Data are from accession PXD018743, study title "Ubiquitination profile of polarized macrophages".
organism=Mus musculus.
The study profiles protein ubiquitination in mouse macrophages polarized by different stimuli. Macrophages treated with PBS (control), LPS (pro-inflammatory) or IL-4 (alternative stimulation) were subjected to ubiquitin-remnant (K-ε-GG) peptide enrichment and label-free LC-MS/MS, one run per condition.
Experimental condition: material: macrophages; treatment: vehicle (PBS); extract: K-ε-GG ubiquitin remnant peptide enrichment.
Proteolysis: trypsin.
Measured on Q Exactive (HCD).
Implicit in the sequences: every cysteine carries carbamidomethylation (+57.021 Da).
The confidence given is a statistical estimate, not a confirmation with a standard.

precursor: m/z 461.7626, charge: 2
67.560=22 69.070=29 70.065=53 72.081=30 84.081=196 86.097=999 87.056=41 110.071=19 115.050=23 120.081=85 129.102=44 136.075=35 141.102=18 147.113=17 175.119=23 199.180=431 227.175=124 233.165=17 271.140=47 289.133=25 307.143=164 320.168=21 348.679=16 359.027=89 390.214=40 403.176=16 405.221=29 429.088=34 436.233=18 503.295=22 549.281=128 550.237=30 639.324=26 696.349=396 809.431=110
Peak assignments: imm K-17 84.08, imm L/I 86.10, int(GG-28) 87.06, int(GG) 115.05, imm F 120.08, y1-18 129.10, y1 147.11, a2 199.18, b2 227.18, y2-18 289.13, y2 307.14, y5^2 320.17, y6^2 348.68, int(GGFK) 390.21, y7^2 405.22, y5 639.32, y6 696.35, y7 809.43
Peptide call: IIGGFKCK
Reliability: confident
Other possibilities: none
Mods: only the fixed ones; Formula: C42H71N11O10S; Observed mass: 921.511 Da; Order taken from the database: G4-K6